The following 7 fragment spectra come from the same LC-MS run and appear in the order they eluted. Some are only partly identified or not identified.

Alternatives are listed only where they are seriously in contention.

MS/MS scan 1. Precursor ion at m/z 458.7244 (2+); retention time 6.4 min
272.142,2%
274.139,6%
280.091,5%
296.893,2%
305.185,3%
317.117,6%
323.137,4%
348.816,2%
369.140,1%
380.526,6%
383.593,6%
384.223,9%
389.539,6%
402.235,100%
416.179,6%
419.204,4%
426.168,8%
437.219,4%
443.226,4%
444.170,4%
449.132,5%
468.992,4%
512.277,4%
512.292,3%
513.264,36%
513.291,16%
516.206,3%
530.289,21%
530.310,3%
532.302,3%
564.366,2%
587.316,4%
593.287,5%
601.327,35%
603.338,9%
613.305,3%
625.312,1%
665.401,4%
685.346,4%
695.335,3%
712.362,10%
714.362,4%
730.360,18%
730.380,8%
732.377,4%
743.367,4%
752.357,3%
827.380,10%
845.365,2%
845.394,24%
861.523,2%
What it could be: {"ADEAQPSAK": 0.99}
Formula: C37H61N11O16
Share of listed intensity explained: 60%
Backbone bonds with an ion: 6 of 8
Organism: Caulobacter vibrioides
Precursor neutral mass: 915.434 Da
Order taken from the database: S7-K9
Peak labels:
  305.19 y3
  369.14 b4-H2O
  384.22 y4-H2O
  402.24 y4
  444.17 int. DEAQ
  512.28 y5-H2O
  513.26 y5-NH3
  530.29 y5
  601.33 y6
  712.36 y7-H2O
  730.38 y7
  827.38 y8-H2O
  845.39 y8

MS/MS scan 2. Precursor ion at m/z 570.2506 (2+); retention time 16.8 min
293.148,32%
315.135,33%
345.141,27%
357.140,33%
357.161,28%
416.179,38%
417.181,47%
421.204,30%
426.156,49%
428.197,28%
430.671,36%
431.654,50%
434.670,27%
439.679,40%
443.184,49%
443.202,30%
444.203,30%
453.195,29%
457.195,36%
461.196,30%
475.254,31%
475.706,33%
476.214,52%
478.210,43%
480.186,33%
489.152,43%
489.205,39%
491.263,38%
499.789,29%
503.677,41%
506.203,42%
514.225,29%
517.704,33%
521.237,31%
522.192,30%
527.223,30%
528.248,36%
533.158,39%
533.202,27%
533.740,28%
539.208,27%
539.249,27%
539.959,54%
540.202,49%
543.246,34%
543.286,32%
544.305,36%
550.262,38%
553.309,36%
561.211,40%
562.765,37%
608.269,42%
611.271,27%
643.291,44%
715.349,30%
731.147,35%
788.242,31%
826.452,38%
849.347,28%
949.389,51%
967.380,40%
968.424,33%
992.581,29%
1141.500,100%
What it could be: {"GGSASTFASNSPG": 0.60, "another sequence or form": 0.40}
Precursor neutral mass: 1138.487 Da
Peak labels:
  357.14 y4-NH3
  443.18 b6-H2O
  461.20 b6
  514.23 y6-H2O
  608.27 b7
  949.39 b11-H2O

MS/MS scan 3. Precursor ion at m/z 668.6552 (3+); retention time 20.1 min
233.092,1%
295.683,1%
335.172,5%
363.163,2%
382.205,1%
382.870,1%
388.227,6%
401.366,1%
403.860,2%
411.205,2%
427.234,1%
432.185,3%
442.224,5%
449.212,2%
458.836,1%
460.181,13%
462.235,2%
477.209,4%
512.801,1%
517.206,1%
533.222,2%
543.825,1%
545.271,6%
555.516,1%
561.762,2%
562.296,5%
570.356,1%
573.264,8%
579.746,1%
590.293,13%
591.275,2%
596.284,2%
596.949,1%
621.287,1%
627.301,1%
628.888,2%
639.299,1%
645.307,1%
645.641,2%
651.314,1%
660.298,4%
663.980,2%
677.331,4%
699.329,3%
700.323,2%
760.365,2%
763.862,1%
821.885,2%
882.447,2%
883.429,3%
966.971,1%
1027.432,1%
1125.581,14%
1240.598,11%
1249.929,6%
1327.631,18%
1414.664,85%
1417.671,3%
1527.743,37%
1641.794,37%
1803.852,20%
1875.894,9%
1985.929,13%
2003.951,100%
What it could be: {"AGAYNLSSDSRPPNAN[Deamidated]GVGR": 0.75, "AGAYNLSSDSRPPNANGVGR[Deamidated]": 0.15, "AGAYNLSSDSRPPN[Deamidated]ANGVGR": 0.05}
Localization is not certain.
Organism: Caulobacter vibrioides
Precursor neutral mass: 2002.944 Da
Peak labels (first sequence):
  335.17 a4
  363.16 b4
  388.23 y4
  449.21 a5
  460.18 b5-NH3
  462.24 int. AYNL
  477.21 b5
  561.76 b11++
  562.30 a6
  573.26 b6-NH3
  590.29 b6
  660.30 b7-NH3
  677.33 b7
  699.33 y14-NH3++
  882.45 y9
  966.97 y19++
  1125.58 y11
  1240.60 y12
  1327.63 y13
  1414.66 y14
  1527.74 y15
  1641.79 y16
  1875.89 y18
  2003.95 parent

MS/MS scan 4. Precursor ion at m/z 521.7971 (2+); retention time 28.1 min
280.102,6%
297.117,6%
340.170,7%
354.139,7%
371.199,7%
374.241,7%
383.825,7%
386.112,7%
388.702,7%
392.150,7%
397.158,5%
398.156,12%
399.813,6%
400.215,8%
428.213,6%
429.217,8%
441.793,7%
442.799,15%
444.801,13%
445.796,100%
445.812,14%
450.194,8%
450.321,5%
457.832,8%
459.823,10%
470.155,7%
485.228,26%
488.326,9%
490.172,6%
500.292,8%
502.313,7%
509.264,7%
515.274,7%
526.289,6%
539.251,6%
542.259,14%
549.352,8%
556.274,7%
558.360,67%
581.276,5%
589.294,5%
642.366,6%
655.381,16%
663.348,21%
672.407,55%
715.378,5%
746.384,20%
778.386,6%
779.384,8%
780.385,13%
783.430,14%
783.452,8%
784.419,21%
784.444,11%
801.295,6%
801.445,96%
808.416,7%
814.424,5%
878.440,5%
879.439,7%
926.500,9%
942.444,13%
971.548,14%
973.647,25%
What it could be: {"AGIQ[Deamidated]NAINIK": 0.98}
Formula: C45H79N13O15
Share of listed intensity explained: 37%
Backbone bonds with an ion: 6 of 9
Organism: Caulobacter vibrioides
Precursor neutral mass: 1041.580 Da
Order taken from the database: G2-I3, N8-K10
Peak labels:
  371.20 b4
  374.24 y3
  428.21 int. IQ[Deamidated]NA
  485.23 b5
  539.25 b6-NH3
  556.27 b6
  558.36 y5
  655.38 y6-NH3
  672.41 y6
  784.42 y7-NH3
  801.45 y7
  971.55 y9

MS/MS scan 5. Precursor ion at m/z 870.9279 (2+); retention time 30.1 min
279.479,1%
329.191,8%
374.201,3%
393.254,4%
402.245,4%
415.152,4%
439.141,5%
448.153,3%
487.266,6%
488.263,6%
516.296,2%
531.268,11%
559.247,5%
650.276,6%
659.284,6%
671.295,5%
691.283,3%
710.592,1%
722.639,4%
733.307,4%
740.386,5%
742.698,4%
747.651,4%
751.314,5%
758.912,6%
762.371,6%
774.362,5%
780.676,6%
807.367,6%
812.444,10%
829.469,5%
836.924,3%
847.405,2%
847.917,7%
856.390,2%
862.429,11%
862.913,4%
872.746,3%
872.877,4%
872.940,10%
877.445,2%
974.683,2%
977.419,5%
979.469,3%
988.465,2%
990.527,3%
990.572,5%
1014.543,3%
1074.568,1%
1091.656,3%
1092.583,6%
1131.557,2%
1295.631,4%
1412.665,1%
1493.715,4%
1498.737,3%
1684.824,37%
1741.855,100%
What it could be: {"DKDYQTILNYGTPGR": 0.65, "another sequence or form": 0.35}
Precursor neutral mass: 1739.841 Da
Peak labels:
  329.19 y3
  487.27 y5
  650.28 b5
  733.31 b6-H2O
  751.31 b6
  862.43 parent-NH3++
  877.45 y8
  990.53 y9
  1074.57 y10-NH3
  1412.67 b12

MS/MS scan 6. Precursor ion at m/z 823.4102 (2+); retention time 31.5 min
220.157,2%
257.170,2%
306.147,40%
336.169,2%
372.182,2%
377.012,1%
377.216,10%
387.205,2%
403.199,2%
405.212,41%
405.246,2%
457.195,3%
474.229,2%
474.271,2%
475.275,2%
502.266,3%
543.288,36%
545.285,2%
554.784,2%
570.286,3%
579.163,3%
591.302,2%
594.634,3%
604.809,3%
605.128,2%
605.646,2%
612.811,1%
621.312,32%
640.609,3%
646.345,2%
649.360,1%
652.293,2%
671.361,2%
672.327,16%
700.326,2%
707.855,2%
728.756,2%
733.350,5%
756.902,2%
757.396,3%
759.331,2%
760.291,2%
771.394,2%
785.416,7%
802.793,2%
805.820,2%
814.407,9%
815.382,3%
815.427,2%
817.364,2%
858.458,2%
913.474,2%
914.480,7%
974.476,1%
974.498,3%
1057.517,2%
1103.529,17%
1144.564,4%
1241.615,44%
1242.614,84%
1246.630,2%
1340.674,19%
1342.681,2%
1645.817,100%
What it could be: {"TGFVPSGSGAIEPGRVD": 0.99}
Formula: C71H112N20O25
Share of listed intensity explained: 70%
Backbone bonds with an ion: 9 of 16
Organism: Caulobacter vibrioides
Precursor neutral mass: 1644.806 Da
Order taken from the database: T1-F3, G7-S8, G9-A10, P13-V16
Peak labels:
  306.15 b3
  372.18 y3-NH3
  377.22 a4
  387.21 b4-H2O
  405.21 b4
  474.27 a5
  502.27 b5
  543.29 y5
  621.31 y13++
  672.33 y6
  733.35 b8
  756.90 b16++
  785.42 y7
  814.41 parent-H2O++
  913.47 y9
  974.50 b11
  1057.52 y11
  1103.53 b12
  1144.56 y12
  1241.62 y13
  1340.67 y14
  1645.82 parent

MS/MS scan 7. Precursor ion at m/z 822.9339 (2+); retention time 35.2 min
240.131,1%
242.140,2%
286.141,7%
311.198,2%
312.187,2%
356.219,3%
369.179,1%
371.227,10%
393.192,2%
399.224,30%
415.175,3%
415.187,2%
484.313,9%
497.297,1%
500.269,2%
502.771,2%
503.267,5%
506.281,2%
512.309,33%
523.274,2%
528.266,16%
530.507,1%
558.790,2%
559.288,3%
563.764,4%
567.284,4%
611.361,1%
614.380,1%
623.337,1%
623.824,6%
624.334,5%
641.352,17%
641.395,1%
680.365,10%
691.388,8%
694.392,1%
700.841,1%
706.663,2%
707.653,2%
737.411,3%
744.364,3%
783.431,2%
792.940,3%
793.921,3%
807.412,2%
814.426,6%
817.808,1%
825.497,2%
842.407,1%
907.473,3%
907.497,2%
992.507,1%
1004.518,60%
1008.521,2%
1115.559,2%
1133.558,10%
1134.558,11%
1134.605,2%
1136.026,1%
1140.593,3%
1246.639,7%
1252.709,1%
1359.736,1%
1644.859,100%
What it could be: {"GDLLIEPTDK[Carbamidomethyl]LSMR": 0.75, "another sequence or form": 0.25}
Precursor neutral mass: 1643.853 Da
Peak labels:
  286.14 b3
  356.22 int. LIE
  371.23 a4
  393.19 y3
  399.22 b4
  484.31 a5
  502.77 y8++
  506.28 y4
  512.31 b5
  567.28 y9++
  623.34 b6-H2O
  623.82 y10++
  641.35 b6
  680.37 y11++
  691.39 y5
  814.43 parent-NH3++
  907.47 y7
  1004.52 y8
  1115.56 y9-H2O
  1133.56 y9
  1134.56 y9 13C
  1246.64 y10
  1359.74 y11
  1644.86 parent

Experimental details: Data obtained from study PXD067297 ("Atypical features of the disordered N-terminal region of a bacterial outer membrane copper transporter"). In terms of species, the sample is from Caulobacter vibrioides NA1000. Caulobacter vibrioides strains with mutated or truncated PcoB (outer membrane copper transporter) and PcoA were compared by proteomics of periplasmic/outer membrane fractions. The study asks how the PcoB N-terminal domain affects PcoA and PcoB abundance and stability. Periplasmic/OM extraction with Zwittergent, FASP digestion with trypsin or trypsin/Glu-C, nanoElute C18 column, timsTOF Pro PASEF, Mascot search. Peptides were produced with trypsin as the protease. The mass spectrometer was timsTOF Pro.